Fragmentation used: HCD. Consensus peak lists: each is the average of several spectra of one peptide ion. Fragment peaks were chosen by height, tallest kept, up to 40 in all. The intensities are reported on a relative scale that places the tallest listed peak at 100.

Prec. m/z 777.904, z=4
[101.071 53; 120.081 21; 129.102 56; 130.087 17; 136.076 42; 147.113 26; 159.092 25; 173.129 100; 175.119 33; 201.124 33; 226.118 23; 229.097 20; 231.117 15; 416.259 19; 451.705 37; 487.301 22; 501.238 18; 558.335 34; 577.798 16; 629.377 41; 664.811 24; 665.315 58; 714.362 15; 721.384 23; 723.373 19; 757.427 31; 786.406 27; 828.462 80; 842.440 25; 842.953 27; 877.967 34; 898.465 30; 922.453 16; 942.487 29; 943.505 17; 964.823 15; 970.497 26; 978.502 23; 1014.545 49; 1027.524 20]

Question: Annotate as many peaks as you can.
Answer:
175.119: y1 +R
416.259: y3 +LQ
487.301: y4 +A
558.335: y5 +A
629.377: y6 +A
757.427: y7 +Q
828.462: y8 +A
1014.545: y9 +W
721.384: y13 2+
842.440: y15 2+ +LE
877.967: y16 2+ +A
942.487: y17 2+ +E
201.124: b2 +SL
714.362: b6
898.465: b8 +LA
577.798: b10 2+ +QQ
173.129: a2
101.071: imm. Q
159.092: imm. W
842.953: y15 2+ isotope

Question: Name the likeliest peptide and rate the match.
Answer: SLQNDRLAQQAEALENQGKWAQAAALQR
Certainty: near certain

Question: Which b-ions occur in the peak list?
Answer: b2, b6, b8 and b10.

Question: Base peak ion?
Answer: What appears at m/z 173.129 is a2, namely the first 2 residues (SL), charge 1+, minus CO.

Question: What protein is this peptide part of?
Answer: Cellulose synthase operon protein C (bcsC, P37650), residues 458 to 485.

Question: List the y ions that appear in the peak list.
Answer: y1, y3, y4, y5, y6, y7, y8, y9, y13, y15, y16 and y17.